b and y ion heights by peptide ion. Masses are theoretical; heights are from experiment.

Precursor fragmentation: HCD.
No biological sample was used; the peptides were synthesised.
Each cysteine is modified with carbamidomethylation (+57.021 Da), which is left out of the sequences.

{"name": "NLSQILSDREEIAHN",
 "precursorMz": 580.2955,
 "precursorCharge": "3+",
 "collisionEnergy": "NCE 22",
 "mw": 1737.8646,
 "peakList": [[228.134, 220, "b2"], [315.166, 20, "b3"], [492.231, 10, "y8^2"], [535.747, 70, "y9^2"], [556.309, 20, "b5"], [592.289, 120, "y10^2"], [648.831, 100, "y11^2"], [712.860, 130, "y12^2"], [756.376, 999, "y13^2"], [812.918, 20, "y14^2"]]}

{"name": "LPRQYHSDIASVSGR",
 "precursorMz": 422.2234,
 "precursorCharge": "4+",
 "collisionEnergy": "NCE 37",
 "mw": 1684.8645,
 "peakList": [[160.090, 20, "y3^2"], [175.119, 180, "y1"], [232.140, 130, "y2"], [319.172, 719, "y3"], [367.245, 20, "b3"], [398.217, 160, "b6^2"], [418.241, 150, "y4"], [441.733, 100, "b7^2"], [495.304, 30, "b4"], [499.246, 999, "b8^2"], [505.273, 200, "y5"], [555.788, 80, "b9^2"], [576.310, 10, "y6"], [591.307, 40, "b10^2"], [658.367, 130, "b5"], [795.426, 50, "b6"], [997.485, 70, "b8"]]}

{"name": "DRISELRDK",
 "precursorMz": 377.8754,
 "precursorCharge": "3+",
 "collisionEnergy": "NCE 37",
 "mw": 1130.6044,
 "peakList": [[147.113, 111, "y1"], [236.629, 25, "b4^2"], [262.140, 99, "y2"], [266.166, 136, "y4^2"], [272.135, 999, "b2"], [374.203, 25, "y6^2"], [385.219, 321, "b3"], [418.241, 197, "y3"], [435.743, 123, "b7^2"], [472.251, 247, "b4"], [493.257, 62, "b8^2"], [531.325, 222, "y4"], [601.294, 271, "b5"], [660.367, 62, "y5"], [714.378, 49, "b6"], [747.400, 74, "y6"]]}

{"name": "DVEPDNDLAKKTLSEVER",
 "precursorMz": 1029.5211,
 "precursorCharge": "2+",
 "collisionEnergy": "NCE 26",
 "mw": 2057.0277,
 "peakList": [[175.119, 60, "y1"], [215.103, 40, "b2"], [304.162, 10, "y2"], [344.145, 20, "b3"], [403.230, 40, "y3"], [619.305, 40, "y5"], [637.377, 20, "y11^2"], [670.268, 10, "b6"], [694.891, 20, "y12^2"], [732.389, 30, "y6"], [751.912, 230, "y13^2"], [785.295, 30, "b7"], [833.436, 120, "y7"], [857.952, 999, "y15^2"], [898.379, 30, "b8"], [922.473, 160, "y16^2"], [961.531, 120, "y8"], [969.416, 30, "b9"], [972.008, 280, "y17^2"], [1089.626, 60, "y9"], [1097.511, 10, "b10"], [1160.663, 70, "y10"], [1225.606, 30, "b11"], [1273.747, 50, "y11"], [1388.774, 10, "y12"]]}

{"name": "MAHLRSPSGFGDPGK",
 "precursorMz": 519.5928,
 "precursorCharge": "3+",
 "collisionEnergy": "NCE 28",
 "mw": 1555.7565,
 "peakList": [[147.113, 70, "y1"], [203.085, 30, "b2"], [204.134, 70, "y2"], [301.187, 999, "y3"], [305.168, 10, "b5^2"], [340.144, 110, "b3"], [348.684, 10, "b6^2"], [440.727, 20, "b8^2"], [453.228, 30, "b4"], [469.237, 30, "b9^2"], [473.235, 10, "y5"], [542.771, 50, "b10^2"], [552.775, 40, "y11^2"], [571.282, 40, "b11^2"], [609.329, 180, "b5"], [628.796, 899, "b12^2"], [677.325, 30, "y7"], [677.847, 110, "y13^2"], [696.361, 30, "b6"], [705.833, 20, "b14^2"], [713.365, 80, "y14^2"], [764.357, 10, "y8"], [937.467, 20, "b9"]]}

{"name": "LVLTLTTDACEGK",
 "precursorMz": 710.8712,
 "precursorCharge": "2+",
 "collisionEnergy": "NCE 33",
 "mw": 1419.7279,
 "peakList": [[147.113, 30, "y1"], [204.134, 110, "y2"], [213.160, 999, "b2"], [326.244, 140, "b3"], [333.177, 80, "y3"], [427.292, 140, "b4"], [493.208, 220, "y4"], [540.376, 20, "b5"], [564.245, 310, "y5"], [679.272, 200, "y6"], [780.319, 390, "y7"], [881.367, 899, "y8"], [994.451, 440, "y9"], [1095.499, 519, "y10"], [1208.583, 410, "y11"], [1307.651, 10, "y12"]]}

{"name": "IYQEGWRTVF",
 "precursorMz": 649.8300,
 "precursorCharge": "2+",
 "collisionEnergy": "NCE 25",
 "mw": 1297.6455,
 "peakList": [[166.086, 240, "y1"], [265.155, 50, "y2"], [277.155, 579, "b2"], [366.202, 10, "y3"], [405.213, 290, "b3"], [467.233, 40, "b7^2"], [511.756, 300, "y8^2"], [517.756, 330, "b8^2"], [522.303, 180, "y4"], [534.256, 110, "b4"], [567.291, 170, "b9^2"], [591.277, 30, "b5"], [593.288, 220, "y9^2"], [708.383, 140, "y5"], [765.404, 549, "y6"], [777.357, 20, "b6"], [894.447, 709, "y7"], [933.458, 70, "b7"], [1022.505, 999, "y8"], [1034.505, 160, "b8"], [1133.574, 110, "b9"], [1185.569, 230, "y9"]]}

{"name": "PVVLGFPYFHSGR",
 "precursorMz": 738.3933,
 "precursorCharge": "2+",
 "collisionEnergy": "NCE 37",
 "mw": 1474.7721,
 "peakList": [[175.119, 60, "y1"], [197.128, 999, "b2"], [232.140, 40, "y2"], [296.197, 470, "b3"], [319.172, 60, "y3"], [409.281, 40, "b4"], [432.212, 110, "y7^2"], [456.231, 90, "y4"], [466.302, 50, "b5"], [603.300, 80, "y5"], [766.363, 60, "y6"], [863.416, 729, "y7"], [1010.484, 180, "y8"], [1067.506, 699, "y9"], [1180.590, 420, "y10"], [1279.658, 350, "y11"], [1378.727, 50, "y12"]]}

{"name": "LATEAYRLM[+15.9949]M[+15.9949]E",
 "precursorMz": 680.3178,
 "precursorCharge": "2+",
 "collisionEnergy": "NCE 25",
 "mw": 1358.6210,
 "peakList": [[148.060, 40, "y1"], [185.128, 959, "b2"], [286.176, 430, "b3"], [295.096, 999, "y2"], [415.219, 230, "b4"], [442.131, 480, "y3"], [473.212, 70, "y7^2"], [486.256, 200, "b5"], [533.273, 100, "b9^2"], [537.733, 60, "y8^2"], [555.215, 280, "y4"], [588.257, 769, "y9^2"], [606.791, 210, "b10^2"], [623.776, 80, "y10^2"], [649.319, 310, "b6"], [711.316, 529, "y5"], [805.420, 320, "b7"], [874.380, 929, "y6"], [918.504, 280, "b8"], [945.417, 959, "y7"], [1065.540, 440, "b9"], [1074.459, 430, "y8"], [1175.507, 599, "y9"], [1246.544, 140, "y10"]]}

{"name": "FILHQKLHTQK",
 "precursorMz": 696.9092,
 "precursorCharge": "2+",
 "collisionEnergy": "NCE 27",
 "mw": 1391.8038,
 "peakList": [[147.113, 110, "y1"], [261.160, 450, "b2"], [275.171, 180, "y2"], [376.219, 410, "y3"], [510.291, 849, "y8^2"], [511.303, 290, "b4"], [513.278, 370, "y4"], [566.833, 999, "y9^2"], [623.375, 260, "y10^2"], [623.856, 579, "b10^2"], [626.362, 160, "y5"], [639.361, 270, "b5"], [754.457, 240, "y6"], [880.540, 190, "b7"], [882.516, 460, "y7"], [1017.599, 310, "b8"], [1132.659, 330, "y9"]]}

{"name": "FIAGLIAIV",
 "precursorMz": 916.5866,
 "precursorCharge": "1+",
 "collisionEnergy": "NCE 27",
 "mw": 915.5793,
 "peakList": [[231.170, 50, "y2"], [261.160, 60, "b2"], [302.207, 20, "y3"], [332.197, 90, "b3"], [389.218, 330, "b4"], [415.292, 50, "y4"], [502.302, 849, "b5"], [615.386, 490, "b6"], [656.434, 40, "y7"], [686.424, 999, "b7"], [799.508, 230, "b8"]]}

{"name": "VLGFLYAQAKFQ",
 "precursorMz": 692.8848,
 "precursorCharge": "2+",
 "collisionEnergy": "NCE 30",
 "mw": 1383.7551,
 "peakList": [[147.076, 999, "y1"], [213.160, 360, "b2"], [270.181, 300, "b3"], [294.145, 659, "y2"], [417.250, 170, "b4"], [422.240, 220, "y3"], [428.222, 30, "y7^2"], [493.277, 210, "y4"], [530.334, 30, "b5"], [546.316, 90, "b10^2"], [621.336, 150, "y5"], [693.397, 420, "b6"], [764.434, 30, "b7"], [855.436, 430, "y7"], [968.520, 170, "y8"], [1172.610, 200, "y10"], [1238.693, 130, "b11"]]}